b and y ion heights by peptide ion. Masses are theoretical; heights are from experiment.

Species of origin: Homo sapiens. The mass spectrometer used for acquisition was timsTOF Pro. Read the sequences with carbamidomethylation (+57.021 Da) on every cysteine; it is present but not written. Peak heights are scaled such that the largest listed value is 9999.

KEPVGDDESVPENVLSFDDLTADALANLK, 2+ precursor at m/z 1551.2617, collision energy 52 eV
374.240 / 6723 y3
445.277 / 8793 y4
626.314 / 9999 b6
629.398 / 5170 y6
741.341 / 1723 b7
744.425 / 8622 y7
870.384 / 4311 b8
916.510 / 1897 y9
957.416 / 8105 b9
1029.594 / 7929 y10
1056.484 / 7758 b10
1144.621 / 3794 y11
1259.648 / 8964 y12
1406.716 / 4655 y13

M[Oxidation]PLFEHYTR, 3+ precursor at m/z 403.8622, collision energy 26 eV
276.167 / 7616 y2
288.648 / 6572 y4^2
353.169 / 7807 y5^2
358.180 / 6762 b3
386.178 / 7236 b6^2
426.704 / 6952 y6^2
439.230 / 9999 y3
531.772 / 9999 y8^2
576.289 / 4760 y4
634.291 / 4189 b5
705.331 / 3808 y5
852.400 / 9711 y6
965.484 / 6762 y7

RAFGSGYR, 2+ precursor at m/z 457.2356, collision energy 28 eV
338.182 / 5815 y2
375.214 / 4182 b3
432.235 / 4052 b4
482.236 / 4248 y4
519.267 / 1568 b5
539.257 / 5488 y5
576.289 / 9999 b6
686.326 / 5883 y6
739.352 / 5161 b7
757.363 / 3986 y7

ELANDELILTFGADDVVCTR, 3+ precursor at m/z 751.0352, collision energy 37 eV
243.134 / 8778 b2
276.167 / 935 y2
436.197 / 3957 y3
468.216 / 7050 y8^2
496.727 / 4389 y9^2
535.266 / 5756 y4
543.241 / 9999 b5
570.261 / 4892 y10^2
620.785 / 4245 y11^2
634.334 / 4172 y5
672.284 / 5034 b6
677.327 / 3740 y12^2
749.361 / 3310 y6
785.368 / 4892 b7
790.411 / 1942 y14^2
864.388 / 1655 y7
898.452 / 3740 b8
935.425 / 4028 y8
969.467 / 3669 y17^2
992.447 / 7050 y9
1011.536 / 1798 b9
1139.515 / 4892 y10
1240.563 / 2661 y11
1316.673 / 1798 b12

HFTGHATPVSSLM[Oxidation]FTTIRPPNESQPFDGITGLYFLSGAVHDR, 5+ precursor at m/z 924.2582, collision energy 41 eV
285.135 / 1434 b2
290.146 / 1753 y2
290.635 / 3147 b5^2
326.154 / 2231 b6^2
376.677 / 3186 b7^2
386.182 / 2907 b3
425.204 / 2311 b8^2
427.205 / 4023 y3
427.728 / 5576 y8^2
443.204 / 1036 b4
474.738 / 6054 b9^2
501.262 / 2510 y9^2
518.254 / 5497 b10^2
526.273 / 478 y4
561.770 / 3147 b11^2
580.263 / 876 b5
582.793 / 5898 y10^2
597.310 / 2032 y5
618.312 / 3347 b12^2
639.336 / 1673 y11^2
651.300 / 2151 b6
654.332 / 4104 y6
667.846 / 2470 y12^2
691.830 / 2629 b13^2
718.370 / 1593 y13^2
741.364 / 9999 y7
752.347 / 5898 b7
765.364 / 1793 b14^2
803.423 / 2430 y15^2
815.888 / 3186 b15^2
849.400 / 2788 b8
854.448 / 4143 y8
860.936 / 2868 y16^2
866.412 / 1474 b16^2
922.954 / 1952 b17^2
948.469 / 2949 b9
982.997 / 3069 y18^2
1001.004 / 5058 b18^2
1001.516 / 3745 y9
1035.501 / 1832 b10
1049.531 / 1753 b19^2
1090.542 / 1116 y20^2
1122.533 / 1235 b11
1155.063 / 1793 y21^2
1164.580 / 3425 y10
1212.085 / 1593 y22^2
1219.600 / 4223 b22^2
1235.617 / 1712 b12
1260.611 / 996 y23^2
1263.116 / 2749 b23^2
1277.664 / 438 y11
1309.138 / 4262 y24^2
1327.145 / 2629 b24^2
1334.685 / 1474 y12
1382.652 / 518 b13
1435.733 / 1355 y13
1506.719 / 1036 b27^2

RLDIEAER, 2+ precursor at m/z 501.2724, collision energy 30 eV
270.192 / 3291 b2
304.162 / 4809 y2
375.199 / 7719 y3
385.219 / 6201 b3
498.303 / 8608 b4
504.241 / 4367 y4
617.325 / 9999 y5
627.346 / 7026 b5
698.383 / 3354 b6
732.352 / 2152 y6
827.426 / 4936 b7
845.436 / 4113 y7

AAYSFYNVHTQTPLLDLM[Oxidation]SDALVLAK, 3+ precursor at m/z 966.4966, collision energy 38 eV
218.150 / 3935 y2
306.145 / 5317 b3
331.234 / 9682 y3
393.177 / 5532 b4
430.302 / 1064 y4
482.263 / 7128 y9^2
538.805 / 8510 y10^2
540.245 / 2234 b5
543.386 / 3618 y5
596.318 / 5000 y11^2
614.424 / 2446 y6
652.860 / 9784 y12^2
692.320 / 6703 b12^2
703.309 / 1170 b6
729.451 / 2340 y7
740.846 / 6489 b13^2
757.929 / 5639 y14^2
797.388 / 5532 b14^2
808.452 / 6171 y15^2
816.483 / 5424 y8
817.352 / 3086 b7
853.930 / 5532 b15^2
911.444 / 5214 b16^2
923.006 / 8510 y17^2
963.518 / 2658 y9
967.986 / 9999 b17^2
991.535 / 8510 y18^2
1041.069 / 5424 y19^2
1041.504 / 5746 b18^2
1076.602 / 1170 y10
1098.091 / 6913 y20^2
1179.622 / 7553 y21^2
1191.629 / 2553 y11
1234.594 / 7021 b22^2
1253.156 / 3830 y22^2
1282.585 / 7128 b11
1296.672 / 4255 y23^2
1304.713 / 3723 y12
1340.670 / 5317 b24^2
1378.204 / 3298 y24^2
1383.633 / 1277 b12
1593.770 / 6064 b14

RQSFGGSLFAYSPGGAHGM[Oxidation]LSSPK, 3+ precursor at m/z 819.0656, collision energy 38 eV
260.137 / 1526 b4^2
331.198 / 1977 y3
417.217 / 2541 b8^2
418.230 / 2259 y4
436.718 / 2824 y8^2
490.751 / 5253 b9^2
526.270 / 3899 b10^2
529.258 / 3899 y11^2
531.314 / 3332 y5
576.289 / 3672 b5
577.785 / 9999 y12^2
607.801 / 3615 b11^2
621.301 / 5986 y13^2
633.310 / 3220 b6
651.317 / 4067 b12^2
678.349 / 2203 y6
702.832 / 3276 y14^2
720.342 / 6327 b7
735.371 / 3615 y7
738.351 / 3615 y15^2
756.865 / 3559 b15^2
792.384 / 2881 b16^2
811.885 / 1808 y16^2
833.426 / 5761 b8
860.913 / 4123 b17^2
872.429 / 3164 y8
943.467 / 2373 y9
962.942 / 3955 b19^2
980.495 / 2656 b9
1000.488 / 3108 y10
1051.532 / 1582 b10
1057.510 / 2993 y11
1106.516 / 3164 b22^2
1154.562 / 4179 y12
1214.595 / 961 b11
1241.594 / 1299 y13
1301.627 / 1526 b12
1404.658 / 1468 y14
1622.763 / 1638 y16

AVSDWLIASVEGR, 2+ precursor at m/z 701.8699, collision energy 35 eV
258.145 / 7363 b3
361.183 / 8900 y3
373.172 / 2527 b4
460.251 / 9779 y4
547.283 / 5825 y5
559.251 / 7250 b5
618.321 / 6484 y6
672.335 / 1318 b6
731.405 / 9999 y7
785.419 / 2527 b7
844.489 / 2417 y8
943.488 / 4284 b9
1030.568 / 7031 y9
1042.557 / 1099 b10
1228.621 / 1099 b12
1232.627 / 1318 y11

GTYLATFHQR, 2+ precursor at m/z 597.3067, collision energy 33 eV
303.178 / 838 y2
322.140 / 270 b3
435.224 / 307 b4
440.236 / 2258 y3
506.261 / 330 b5
587.305 / 2849 y4
688.353 / 6703 y5
754.377 / 275 b7
759.390 / 9999 y6
872.474 / 3928 y7
891.436 / 270 b8
1019.495 / 214 b9
1035.537 / 689 y8
1136.585 / 56 y9

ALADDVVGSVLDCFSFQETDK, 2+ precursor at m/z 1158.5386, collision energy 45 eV
262.140 / 5082 y2
363.187 / 8627 y3
371.193 / 3952 b4
486.219 / 5727 b5
492.230 / 1936 y4
585.288 / 5483 b6
620.289 / 7904 y5
684.356 / 9999 b7
741.378 / 5566 b8
767.357 / 5888 y6
828.410 / 3628 b9
854.389 / 3225 y7
927.478 / 3064 b10
1001.457 / 2661 y8
1040.562 / 5727 b11
1161.488 / 4677 y9
1276.515 / 3144 y10
1315.620 / 4919 b13
1389.599 / 2419 y11
1462.688 / 806 b14
1488.667 / 2580 y12
1575.700 / 806 y13
1632.721 / 806 y14

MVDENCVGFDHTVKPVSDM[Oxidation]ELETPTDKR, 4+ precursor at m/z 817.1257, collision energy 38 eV
231.116 / 3493 b2
303.214 / 4409 y2
308.674 / 3547 y5^2
346.143 / 5537 b3
359.198 / 4194 y6^2
475.186 / 5375 b4
480.261 / 3601 y8^2
519.289 / 2365 y4
589.229 / 2795 b5
616.341 / 3332 y5
717.389 / 9999 y6
719.330 / 1398 y12^2
749.259 / 3225 b6
768.864 / 4033 y13^2
816.861 / 2849 b14^2
817.391 / 3764 y14^2
846.432 / 7148 y7
848.328 / 1129 b7
865.387 / 2580 b15^2
881.438 / 2258 y15^2
930.972 / 3440 y16^2
959.516 / 2903 y8
981.496 / 538 y17^2
1050.026 / 1290 y18^2
1052.418 / 1451 b9
1088.558 / 3440 y9
1107.539 / 3064 y19^2
1153.990 / 3278 b20^2
1167.445 / 1290 b10
1209.584 / 2258 y21^2
1210.532 / 1236 b21^2
1235.594 / 1936 y10
1259.118 / 1990 y22^2
1275.053 / 2527 b22^2
1396.155 / 2473 y24^2
1437.653 / 2204 y12

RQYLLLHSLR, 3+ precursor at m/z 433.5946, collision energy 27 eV
285.167 / 4909 b2
288.203 / 2727 y2
375.235 / 5634 y3
448.230 / 9999 b3
512.294 / 7270 y4
561.314 / 7577 b4
625.378 / 7333 y5
674.398 / 4182 b5
738.462 / 3274 y6
787.482 / 3091 b6

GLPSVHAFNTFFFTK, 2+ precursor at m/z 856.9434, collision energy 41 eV
248.160 / 2561 y2
355.198 / 800 b4
395.229 / 6318 y3
454.266 / 5278 b5
542.297 / 9999 y4
591.325 / 4399 b6
662.362 / 4399 b7
689.366 / 2159 y5
790.413 / 3359 y6
809.430 / 1920 b8
904.456 / 1600 y7
923.473 / 2561 b9
1024.521 / 2080 b10
1051.525 / 4560 y8
1122.562 / 3120 y9
1171.589 / 1600 b11
1259.621 / 4240 y10
1318.658 / 3278 b12
1358.689 / 800 y11
1445.721 / 3200 y12
1465.726 / 4960 b13